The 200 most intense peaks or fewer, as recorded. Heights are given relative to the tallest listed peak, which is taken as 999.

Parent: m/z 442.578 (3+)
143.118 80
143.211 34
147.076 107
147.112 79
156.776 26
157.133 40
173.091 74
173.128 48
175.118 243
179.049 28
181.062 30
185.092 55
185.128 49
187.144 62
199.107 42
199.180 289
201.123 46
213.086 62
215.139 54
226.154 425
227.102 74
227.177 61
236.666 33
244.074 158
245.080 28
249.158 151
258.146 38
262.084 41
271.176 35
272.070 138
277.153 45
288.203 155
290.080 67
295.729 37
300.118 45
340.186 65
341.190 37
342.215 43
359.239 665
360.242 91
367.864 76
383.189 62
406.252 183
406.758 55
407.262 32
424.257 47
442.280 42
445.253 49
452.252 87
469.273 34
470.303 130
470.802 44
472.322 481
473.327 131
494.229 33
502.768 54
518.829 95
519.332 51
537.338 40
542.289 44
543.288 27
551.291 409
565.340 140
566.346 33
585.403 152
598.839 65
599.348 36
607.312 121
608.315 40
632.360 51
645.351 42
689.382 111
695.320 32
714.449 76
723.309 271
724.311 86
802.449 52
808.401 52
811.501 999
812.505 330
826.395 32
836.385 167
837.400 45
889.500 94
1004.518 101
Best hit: EC[+57.0215]PKPELLAIR 0.99
Formula: C58H100N16O17S
Theoretical neutral mass: 1324.7173 Da
Matched intensity: 61%
Precursor neutral mass: 1324.712 Da
Order not fixed by the main ion series: none
Fragment ions: y1 175.118, y2 288.203, y3 359.239, y4 472.322, y4^2+ 236.666, y5 585.403, y6 714.449, y7 811.501, y7^2+ 406.252, y8^2+ 470.303, y9^2+ 518.829, y10^2+ 598.839, b2 290.080, y2-NH3 271.176, y3-NH3 342.215, b2-H2O 272.070, b6-H2O 723.309, b7-H2O 836.385, a2 262.084, int. LA-CO 157.133, int. LA 185.128, int. PE-CO 199.107, int. PK 226.154, int. PE 227.102, int. PEL 340.186, int. PKPE 452.252, y3 isotope 360.242, y7^2+ isotope 406.758, y7^2+ 2nd isotope 407.262, y8^2+ isotope 470.802, y4 isotope 473.327, y9^2+ isotope 519.332, b6-H2O isotope 724.311, y7 isotope 812.505

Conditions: The sample comes from Cricetulus griseus. Experimental condition: strain: CHO-K1 (monoclonal antibody producing); material: cells; medium: SFM-II; treatment: temperature shift to 31 °C. Protein cleavage by trypsin. Mass spectrometer: Orbitrap Eclipse. Fragmentation method: HCD.